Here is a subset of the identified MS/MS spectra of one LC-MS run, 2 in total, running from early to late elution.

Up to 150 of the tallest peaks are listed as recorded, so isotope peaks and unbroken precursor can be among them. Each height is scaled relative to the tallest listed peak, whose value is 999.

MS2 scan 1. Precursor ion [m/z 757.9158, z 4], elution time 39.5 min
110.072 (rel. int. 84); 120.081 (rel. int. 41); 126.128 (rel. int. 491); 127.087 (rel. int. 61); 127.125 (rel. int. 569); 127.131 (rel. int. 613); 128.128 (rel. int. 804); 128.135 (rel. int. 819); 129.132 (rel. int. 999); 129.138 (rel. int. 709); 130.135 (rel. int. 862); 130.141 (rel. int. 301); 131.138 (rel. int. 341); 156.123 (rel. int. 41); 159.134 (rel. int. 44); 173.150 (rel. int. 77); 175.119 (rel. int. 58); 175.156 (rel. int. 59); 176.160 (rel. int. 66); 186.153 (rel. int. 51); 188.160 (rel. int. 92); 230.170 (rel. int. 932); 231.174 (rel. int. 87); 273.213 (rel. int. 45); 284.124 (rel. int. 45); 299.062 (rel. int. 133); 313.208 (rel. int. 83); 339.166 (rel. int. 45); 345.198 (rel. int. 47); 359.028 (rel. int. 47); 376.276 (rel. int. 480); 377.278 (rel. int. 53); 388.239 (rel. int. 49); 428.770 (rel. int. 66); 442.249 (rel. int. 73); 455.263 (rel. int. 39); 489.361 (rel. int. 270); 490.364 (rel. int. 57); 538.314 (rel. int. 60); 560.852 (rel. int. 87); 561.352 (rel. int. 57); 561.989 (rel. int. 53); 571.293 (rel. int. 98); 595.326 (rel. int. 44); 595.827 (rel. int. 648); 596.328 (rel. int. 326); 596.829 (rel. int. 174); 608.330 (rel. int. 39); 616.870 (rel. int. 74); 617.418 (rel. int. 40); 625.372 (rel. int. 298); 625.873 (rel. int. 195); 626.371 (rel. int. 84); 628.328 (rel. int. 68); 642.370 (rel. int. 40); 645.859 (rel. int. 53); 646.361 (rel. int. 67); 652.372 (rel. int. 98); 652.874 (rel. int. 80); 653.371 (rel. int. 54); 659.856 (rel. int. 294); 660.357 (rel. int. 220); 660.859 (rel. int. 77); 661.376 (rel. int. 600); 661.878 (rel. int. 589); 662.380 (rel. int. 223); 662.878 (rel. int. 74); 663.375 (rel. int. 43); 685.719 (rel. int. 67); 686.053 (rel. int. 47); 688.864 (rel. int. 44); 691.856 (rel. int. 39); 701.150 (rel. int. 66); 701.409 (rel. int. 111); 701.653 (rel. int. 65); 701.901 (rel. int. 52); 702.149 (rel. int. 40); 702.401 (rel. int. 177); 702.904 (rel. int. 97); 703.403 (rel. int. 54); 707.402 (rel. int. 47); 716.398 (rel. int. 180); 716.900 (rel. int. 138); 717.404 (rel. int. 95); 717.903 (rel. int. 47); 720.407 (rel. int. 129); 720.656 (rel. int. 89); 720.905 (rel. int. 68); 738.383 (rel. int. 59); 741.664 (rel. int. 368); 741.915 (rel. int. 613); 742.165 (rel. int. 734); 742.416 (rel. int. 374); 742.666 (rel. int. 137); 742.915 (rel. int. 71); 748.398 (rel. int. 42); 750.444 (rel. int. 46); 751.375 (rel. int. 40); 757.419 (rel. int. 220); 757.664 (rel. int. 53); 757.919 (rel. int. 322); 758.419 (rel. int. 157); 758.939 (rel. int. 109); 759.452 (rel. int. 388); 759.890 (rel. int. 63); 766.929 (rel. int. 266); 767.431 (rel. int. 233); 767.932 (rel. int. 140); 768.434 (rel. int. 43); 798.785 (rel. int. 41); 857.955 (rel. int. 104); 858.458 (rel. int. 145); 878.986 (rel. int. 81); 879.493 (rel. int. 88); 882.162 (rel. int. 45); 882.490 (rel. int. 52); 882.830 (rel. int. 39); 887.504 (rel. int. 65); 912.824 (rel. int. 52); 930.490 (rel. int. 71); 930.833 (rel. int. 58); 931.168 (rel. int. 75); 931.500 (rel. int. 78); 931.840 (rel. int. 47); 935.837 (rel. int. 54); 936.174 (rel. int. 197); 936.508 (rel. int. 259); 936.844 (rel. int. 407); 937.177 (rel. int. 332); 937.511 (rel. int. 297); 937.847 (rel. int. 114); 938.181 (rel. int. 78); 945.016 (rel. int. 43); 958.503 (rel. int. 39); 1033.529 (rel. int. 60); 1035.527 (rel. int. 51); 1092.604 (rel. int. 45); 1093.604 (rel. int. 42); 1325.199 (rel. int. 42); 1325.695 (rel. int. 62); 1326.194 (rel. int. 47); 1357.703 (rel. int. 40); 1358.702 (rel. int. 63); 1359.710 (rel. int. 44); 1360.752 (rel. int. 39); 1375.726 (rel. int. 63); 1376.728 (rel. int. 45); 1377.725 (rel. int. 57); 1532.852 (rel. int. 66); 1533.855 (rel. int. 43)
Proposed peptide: (+229.16)-M(+15.99)EEFK(+229.16)DQLPADEC(+57.02)NK(+229.16)LK(+229.16) via the M+1 peak
Certainty: near certain
Assignments:
129.132 tag reporter
230.170 tag ion
130.135 tag reporter
128.135 tag reporter
128.128 tag reporter
742.165 p-CH4SO++++ 2nd isotope
129.138 tag reporter
741.915 p-CH4SO++++ isotope
127.131 tag reporter
127.125 tag reporter
126.128 tag reporter
376.276 y1
742.416 p-CH4SO++++ 3rd isotope
741.664 p-CH4SO++++
131.138 tag reporter
757.919 p++++ isotope
130.141 tag reporter
625.372 y6++
489.361 y2
766.929 y9++
767.431 y9++ isotope
625.873 y6++ isotope
767.932 y9++ 2nd isotope
571.293 b3-CH4SO
879.493 y11-NH3++ isotope
231.174 tag ion isotope
560.852 y5++
626.371 y6++ 2nd isotope
878.986 y11-NH3++
442.249 b2-CH4SO
1532.852 y9
887.504 y11++
490.364 y2 isotope
561.352 y5++ isotope
757.664 p++++
377.278 y1 isotope
945.016 y12++
768.434 y9++ 3rd isotope
1533.855 y9 isotope
748.398 b8++
120.081 immonium F
691.856 b7++

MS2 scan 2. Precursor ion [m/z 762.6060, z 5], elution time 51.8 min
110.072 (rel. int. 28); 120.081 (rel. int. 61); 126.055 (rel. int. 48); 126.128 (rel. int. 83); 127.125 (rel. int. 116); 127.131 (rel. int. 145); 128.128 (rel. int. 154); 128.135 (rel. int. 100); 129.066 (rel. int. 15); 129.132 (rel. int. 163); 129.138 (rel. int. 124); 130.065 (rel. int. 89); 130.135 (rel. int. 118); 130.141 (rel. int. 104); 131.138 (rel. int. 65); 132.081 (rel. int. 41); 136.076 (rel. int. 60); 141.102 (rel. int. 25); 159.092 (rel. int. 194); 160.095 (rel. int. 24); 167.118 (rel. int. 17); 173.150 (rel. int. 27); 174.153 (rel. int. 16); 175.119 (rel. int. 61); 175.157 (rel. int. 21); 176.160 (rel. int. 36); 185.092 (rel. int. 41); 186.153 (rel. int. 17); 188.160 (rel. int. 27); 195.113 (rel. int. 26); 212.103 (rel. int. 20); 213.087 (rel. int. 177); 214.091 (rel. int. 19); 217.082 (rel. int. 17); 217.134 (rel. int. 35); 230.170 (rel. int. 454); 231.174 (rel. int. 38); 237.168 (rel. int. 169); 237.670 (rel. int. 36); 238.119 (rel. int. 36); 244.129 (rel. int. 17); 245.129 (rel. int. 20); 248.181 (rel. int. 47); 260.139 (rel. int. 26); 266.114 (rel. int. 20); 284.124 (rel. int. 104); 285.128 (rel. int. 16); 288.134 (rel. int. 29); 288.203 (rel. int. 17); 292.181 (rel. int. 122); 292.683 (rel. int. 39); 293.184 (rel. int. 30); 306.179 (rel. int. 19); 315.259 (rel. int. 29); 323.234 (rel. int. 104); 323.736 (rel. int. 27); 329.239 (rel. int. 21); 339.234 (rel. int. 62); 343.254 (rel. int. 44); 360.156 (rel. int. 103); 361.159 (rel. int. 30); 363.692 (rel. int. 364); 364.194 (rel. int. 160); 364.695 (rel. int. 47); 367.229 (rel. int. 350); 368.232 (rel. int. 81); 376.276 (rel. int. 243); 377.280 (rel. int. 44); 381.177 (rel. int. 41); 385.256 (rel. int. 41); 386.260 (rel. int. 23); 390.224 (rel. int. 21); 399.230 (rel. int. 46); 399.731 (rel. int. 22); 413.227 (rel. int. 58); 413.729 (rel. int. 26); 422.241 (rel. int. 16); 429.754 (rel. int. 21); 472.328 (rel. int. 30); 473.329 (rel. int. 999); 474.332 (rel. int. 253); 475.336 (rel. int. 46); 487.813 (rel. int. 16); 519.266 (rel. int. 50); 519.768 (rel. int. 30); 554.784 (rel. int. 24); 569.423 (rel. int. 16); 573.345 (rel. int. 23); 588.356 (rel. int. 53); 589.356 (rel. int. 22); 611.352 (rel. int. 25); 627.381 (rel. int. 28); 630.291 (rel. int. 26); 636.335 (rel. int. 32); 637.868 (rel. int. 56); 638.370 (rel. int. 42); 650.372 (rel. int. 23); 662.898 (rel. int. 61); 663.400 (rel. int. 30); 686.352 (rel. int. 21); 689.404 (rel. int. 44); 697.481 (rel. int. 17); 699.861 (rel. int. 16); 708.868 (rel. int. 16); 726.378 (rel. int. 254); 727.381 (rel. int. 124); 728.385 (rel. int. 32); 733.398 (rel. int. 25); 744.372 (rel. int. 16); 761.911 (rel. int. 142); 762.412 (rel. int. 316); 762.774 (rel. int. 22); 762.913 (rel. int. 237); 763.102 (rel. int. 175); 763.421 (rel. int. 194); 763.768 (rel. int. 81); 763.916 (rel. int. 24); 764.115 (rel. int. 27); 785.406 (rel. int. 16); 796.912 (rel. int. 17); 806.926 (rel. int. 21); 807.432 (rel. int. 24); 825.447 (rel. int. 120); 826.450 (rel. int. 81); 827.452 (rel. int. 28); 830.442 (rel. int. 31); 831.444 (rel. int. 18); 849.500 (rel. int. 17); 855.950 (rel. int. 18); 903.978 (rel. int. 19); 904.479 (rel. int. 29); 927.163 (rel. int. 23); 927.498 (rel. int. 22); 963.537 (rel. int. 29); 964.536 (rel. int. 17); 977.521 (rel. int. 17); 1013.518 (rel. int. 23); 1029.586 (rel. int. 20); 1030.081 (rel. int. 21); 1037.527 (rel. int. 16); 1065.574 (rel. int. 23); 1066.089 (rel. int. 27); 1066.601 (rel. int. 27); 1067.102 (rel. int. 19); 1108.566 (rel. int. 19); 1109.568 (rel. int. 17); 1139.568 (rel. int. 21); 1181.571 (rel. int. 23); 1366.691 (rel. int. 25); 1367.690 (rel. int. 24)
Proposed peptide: (+229.16)-HPFDVPDAPPPPNIVDVRHDSVSLTWTDPK(+229.16) via the M+2 peak
Certainty: very likely
Assignments:
473.329 y2
230.170 tag ion
363.692 b4++
367.229 b1
726.378 b4
474.332 y2 isotope
376.276 y1
159.092 immonium W
213.087 internal PD
237.168 y2++
129.132 tag reporter
364.194 b4++ isotope
128.128 tag reporter
127.131 tag reporter
727.381 b4 isotope
129.138 tag reporter
825.447 b5
130.135 tag reporter
127.125 tag reporter
284.124 internal PDA
130.141 tag reporter
360.156 internal PFD
128.135 tag reporter
126.128 tag reporter
368.232 b1 isotope
826.450 b5 isotope
131.138 tag reporter
339.234 a1
120.081 immonium F
413.227 b5++
588.356 y3
519.266 b7++
364.695 b4++ 2nd isotope
475.336 y2 2nd isotope
689.404 y4
377.280 y1 isotope
381.177 internal PDAP
185.092 internal PD-CO
231.174 tag ion isotope
237.670 y2++ isotope
217.134 internal PF-CO
636.335 internal PPNIVD
728.385 b4 2nd isotope
361.159 internal PFD isotope
519.768 b7++ isotope
288.134 internal TW
110.072 immonium H
827.452 b5 2nd isotope
413.729 b5++ isotope
195.113 internal PP
260.139 internal TW-CO
611.352 b3
554.784 b8++
807.432 b5-H2O
160.095 immonium W isotope
589.356 y3 isotope
245.129 internal PF
212.103 internal PN
306.179 b3++
214.091 internal PD isotope
1108.566 b8
167.118 internal PP-CO
217.082 internal TD
1109.568 b8 isotope
796.912 b13-H2O++
422.241 internal PPNI
1037.527 b7
285.128 internal PDA isotope

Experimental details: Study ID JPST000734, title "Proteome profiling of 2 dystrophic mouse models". Sample: Mus musculus. Conditions of this sample: strain: C57BL/6 background; material: tibialis anterior muscle; health: mixed: healthy and Duchenne muscular dystrophy models; time: 16 weeks of age; multiplexed genotypes: wild type, mdx, mdx52 (3 mice each); fraction: IEF fraction 50. Proteolysis: trypsin. Instrument: Q Exactive, HCD.